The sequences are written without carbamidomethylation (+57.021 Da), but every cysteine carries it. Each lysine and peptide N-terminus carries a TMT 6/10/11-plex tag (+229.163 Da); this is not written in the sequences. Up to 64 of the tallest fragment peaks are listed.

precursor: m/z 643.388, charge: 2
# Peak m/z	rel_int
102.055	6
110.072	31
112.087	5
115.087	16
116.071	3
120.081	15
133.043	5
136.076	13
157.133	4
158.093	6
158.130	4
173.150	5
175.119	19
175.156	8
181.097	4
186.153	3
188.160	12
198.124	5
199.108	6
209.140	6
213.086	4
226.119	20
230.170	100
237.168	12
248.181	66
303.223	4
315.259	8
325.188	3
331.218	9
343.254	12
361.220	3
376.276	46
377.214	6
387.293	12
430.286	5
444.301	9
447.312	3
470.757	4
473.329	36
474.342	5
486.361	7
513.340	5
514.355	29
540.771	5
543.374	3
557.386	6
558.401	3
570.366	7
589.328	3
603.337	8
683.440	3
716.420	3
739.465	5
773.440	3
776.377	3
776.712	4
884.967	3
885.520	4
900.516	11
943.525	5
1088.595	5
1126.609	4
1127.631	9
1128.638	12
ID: LMELGHK (strong, 95%)
PTMs: only the fixed ones | Formula: C52[13C]8H102N12[15N]2O14S | Cleavages seen: 5 of 6 | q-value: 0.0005 | Protein: Glycosylation-dependent cell adhesion molecule 1 (GLYCAM1, P80195) | Position in protein: 118-124
Fragment ions:
immonium E 102.055
immonium H 110.072
tag ion 230.170
a1 315.259
b1 343.254
y1 376.276
y2 513.340
b3 603.337
y4 683.440
b4 716.420
b5 773.440
y6 943.525

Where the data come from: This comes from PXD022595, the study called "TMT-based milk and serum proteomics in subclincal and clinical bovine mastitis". Sample species: Bos taurus. Proteolysis was carried out with trypsin. Run on Q Exactive.